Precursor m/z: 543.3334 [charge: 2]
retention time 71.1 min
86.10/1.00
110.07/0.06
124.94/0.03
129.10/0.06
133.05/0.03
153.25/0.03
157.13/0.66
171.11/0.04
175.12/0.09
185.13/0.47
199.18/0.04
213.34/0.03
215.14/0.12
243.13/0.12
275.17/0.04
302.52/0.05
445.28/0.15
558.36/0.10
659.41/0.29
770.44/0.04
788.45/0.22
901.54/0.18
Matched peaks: 86.10 -> immonium L/I | 129.10 -> y1-H2O+ | 157.13 -> a2+ | 171.11 -> internal-LG | 185.13 -> b2+ | 215.14 -> internal-TL | 243.13 -> internal-LE | 275.17 -> y3+ | 445.28 -> y5+ | 558.36 -> y6+ | 659.41 -> y7+ | 770.44 -> y8-H2O+ | 788.45 -> y8+ | 901.54 -> y9+
Putative peptide: ALLETLGLGAK (99%)
PTMs: none
Elemental formula: C49H88N12O15
Calculated monoisotopic mass: 1084.6492 Da
Precursor mass error: +2.8 ppm
Explained intensity: 90%
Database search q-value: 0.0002
Neutral mass: 1084.652 Da
Order taken from the database: A1-L2, G7-L8, G9-K11

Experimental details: The sample analysed here came from Microbacterium sp. Sample details: strain: HG3. Peptides were produced with trypsin as the protease. These spectra were measured on Q Exactive HF.